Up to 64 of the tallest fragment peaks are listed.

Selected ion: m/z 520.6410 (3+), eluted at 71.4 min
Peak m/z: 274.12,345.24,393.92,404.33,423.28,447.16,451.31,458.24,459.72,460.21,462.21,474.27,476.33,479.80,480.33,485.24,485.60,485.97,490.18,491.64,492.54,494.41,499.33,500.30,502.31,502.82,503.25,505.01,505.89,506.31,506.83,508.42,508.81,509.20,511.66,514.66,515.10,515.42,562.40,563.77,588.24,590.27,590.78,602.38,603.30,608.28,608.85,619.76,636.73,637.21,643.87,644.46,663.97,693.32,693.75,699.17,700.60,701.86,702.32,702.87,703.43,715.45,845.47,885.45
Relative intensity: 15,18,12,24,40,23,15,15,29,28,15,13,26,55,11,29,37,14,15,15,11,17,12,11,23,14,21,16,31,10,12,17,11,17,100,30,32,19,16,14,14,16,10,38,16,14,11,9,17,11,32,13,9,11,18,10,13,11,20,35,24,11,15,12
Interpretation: [+304.2071]-VTGPGELSGLAVR (very strong, 99%)
Modifications: a TMTpro tag on the N-terminus | Formula: C62[13C]7H119N17[15N]2O21 | Mass error: +0.5 ppm | Matched intensity: 21% | Protein match: Cytochrome (KY5_7180c, A0A291QKV5) | Protein positions: 798-810 | Order taken from the database: T2-G3, G5-E6, S8-G9, V12-R13
Fragment ions:
y(2)	274.12
y(3)	345.24
b(1)	404.33
y(9)++	451.31
y(4)	458.24
b(7)++	479.80
b(3)	562.40
y(6)	602.38
y(6) isotope	603.30
b(11)++	643.87
y(7)	715.45
b(6)	845.47

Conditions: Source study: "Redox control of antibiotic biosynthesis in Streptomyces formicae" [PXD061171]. Taxonomy: Streptomyces formicae. Experimental condition: material: whole-cell biomass; medium: SFM agar; time: 5 days growth. The protease used was trypsin. The instrument in this experiment was Orbitrap Eclipse; ions were fragmented by CID. Fragments were measured at unit resolution, so match them within 0.5 m/z.